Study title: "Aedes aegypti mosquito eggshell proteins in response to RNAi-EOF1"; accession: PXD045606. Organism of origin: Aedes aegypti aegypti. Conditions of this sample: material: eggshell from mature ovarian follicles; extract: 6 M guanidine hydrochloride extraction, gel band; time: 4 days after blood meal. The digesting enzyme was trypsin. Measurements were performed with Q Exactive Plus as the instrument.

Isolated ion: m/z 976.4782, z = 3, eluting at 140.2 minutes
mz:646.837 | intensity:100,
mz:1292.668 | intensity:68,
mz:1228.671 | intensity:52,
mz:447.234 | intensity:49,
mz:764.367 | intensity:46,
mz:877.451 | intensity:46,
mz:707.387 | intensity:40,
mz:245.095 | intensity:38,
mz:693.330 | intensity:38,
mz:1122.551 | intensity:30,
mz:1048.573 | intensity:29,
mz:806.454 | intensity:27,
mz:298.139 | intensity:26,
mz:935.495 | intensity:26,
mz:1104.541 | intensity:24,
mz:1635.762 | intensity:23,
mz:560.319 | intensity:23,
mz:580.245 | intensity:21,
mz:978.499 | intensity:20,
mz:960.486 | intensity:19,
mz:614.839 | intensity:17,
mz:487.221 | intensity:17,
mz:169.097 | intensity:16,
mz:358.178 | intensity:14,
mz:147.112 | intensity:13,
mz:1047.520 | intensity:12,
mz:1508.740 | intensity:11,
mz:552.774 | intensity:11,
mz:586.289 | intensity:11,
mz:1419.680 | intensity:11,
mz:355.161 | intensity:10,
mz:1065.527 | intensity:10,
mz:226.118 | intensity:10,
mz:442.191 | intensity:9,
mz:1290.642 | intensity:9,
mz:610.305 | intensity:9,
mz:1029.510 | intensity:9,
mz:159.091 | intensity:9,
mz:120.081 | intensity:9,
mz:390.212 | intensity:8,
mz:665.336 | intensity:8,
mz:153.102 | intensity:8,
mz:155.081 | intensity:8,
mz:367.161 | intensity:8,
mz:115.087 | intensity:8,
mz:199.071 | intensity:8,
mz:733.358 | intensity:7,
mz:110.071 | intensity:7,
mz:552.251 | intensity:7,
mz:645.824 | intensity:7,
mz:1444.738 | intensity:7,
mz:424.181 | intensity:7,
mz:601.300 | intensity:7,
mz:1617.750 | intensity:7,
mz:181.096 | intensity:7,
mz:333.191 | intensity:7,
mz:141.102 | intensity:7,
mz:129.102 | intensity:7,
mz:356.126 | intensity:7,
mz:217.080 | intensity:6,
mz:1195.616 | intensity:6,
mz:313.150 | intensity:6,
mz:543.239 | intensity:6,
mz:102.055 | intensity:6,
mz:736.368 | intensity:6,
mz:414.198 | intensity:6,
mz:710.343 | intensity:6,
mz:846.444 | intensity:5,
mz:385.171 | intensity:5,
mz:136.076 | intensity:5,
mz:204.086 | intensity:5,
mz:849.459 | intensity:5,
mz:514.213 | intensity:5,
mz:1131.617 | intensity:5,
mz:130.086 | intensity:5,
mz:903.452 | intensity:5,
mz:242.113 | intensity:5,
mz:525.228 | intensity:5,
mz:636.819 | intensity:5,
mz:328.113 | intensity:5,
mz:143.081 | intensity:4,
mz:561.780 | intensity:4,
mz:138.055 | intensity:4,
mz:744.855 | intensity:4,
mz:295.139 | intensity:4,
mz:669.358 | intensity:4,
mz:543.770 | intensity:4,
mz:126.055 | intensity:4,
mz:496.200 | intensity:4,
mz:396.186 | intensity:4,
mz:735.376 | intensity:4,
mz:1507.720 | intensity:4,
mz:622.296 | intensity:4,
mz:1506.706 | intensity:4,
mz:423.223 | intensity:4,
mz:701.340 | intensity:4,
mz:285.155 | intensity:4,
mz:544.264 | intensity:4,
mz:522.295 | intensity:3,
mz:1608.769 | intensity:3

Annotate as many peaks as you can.
147.11: y(1)+ +K | 333.19: y(2)+ +W | 390.21: y(3)+ +G | 447.23: y(4)+ +G | 560.32: y(5)+ +I | 707.39: y(6)+ +F | 806.45: y(7)+ +V | 935.50: y(8)+ +E | 1048.57: y(9)+ +L | 1195.62: y(10)+ +M[+15.9949] | 1292.67: y(11)+ +P | 646.84: y(11)++ | 1508.74: y(13)+ +SE | 143.08: b(2)+ +AA | 580.25: b(6)+ | 693.33: b(7)+ +L | 764.37: b(8)+ +A | 877.45: b(9)+ +L | 978.50: b(10)+ +T | 1065.53: b(11)+ +S | 1122.55: b(12)+ +G | 561.78: b(12)++ | 610.31: b(13)++ +P | 1290.64: b(14)+ +A | 645.82: b(14)++ | 1419.68: b(15)+ +E | 710.34: b(15)++ | 1506.71: b(16)+ +S | 1635.76: b(17)+ +E | 129.10: y(1)-H2O+ | 130.09: y(1)-NH3+ | 1131.62: y(10)-CH4SO+ | 1228.67: y(11)-CH4SO+ | 614.84: y(11)-CH4SO++ | 1444.74: y(13)-CH4SO+ | 960.49: b(10)-H2O+ | 1047.52: b(11)-H2O+ | 1104.54: b(12)-H2O+ | 552.77: b(12)-H2O++ | 601.30: b(13)-H2O++ | 636.82: b(14)-H2O++ | 701.34: b(15)-H2O++ | 744.86: b(16)-H2O++ | 1617.75: b(17)-H2O+ | 115.09: a(2)+ | 552.25: a(6)+ | 665.34: a(7)+ | 736.37: a(8)+ | 849.46: a(9)+ | 141.10: int PA-CO | 155.08: int GP | 169.10: int PA | 199.07: int ES-H2O | 217.08: int ES | 226.12: int GPA | 242.11: int SGP | 245.10: int PM[+15.9949] | 298.14: int PAE | 313.15: int SGPA | 355.16: int GPAE | 358.18: int PM[+15.9949]L | 385.17: int PAES | 487.22: int EPM[+15.9949]L | 514.21: int PAESE | 586.29: int PM[+15.9949]LEV | 733.36: int PM[+15.9949]LEVF | 102.06: immonium E | 110.07: immonium H | 120.08: immonium F | 159.09: immonium W | 1507.72: b(16)+ 13C

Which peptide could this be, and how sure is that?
{"AANDAHLALTSGPAESEPM[+15.9949]LEVFIGGWK": "99%"}

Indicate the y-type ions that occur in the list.
y1, y2, y3, y4, y5, y6, y7, y8, y9, y10, y11 and y13.

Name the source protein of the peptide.
Farnesoic acid O-methyl transferase domain-containing protein (5568940, A0A6I8TFB6), residues 119 to 146 (shared; other genes: 1).

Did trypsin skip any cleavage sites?
Zero.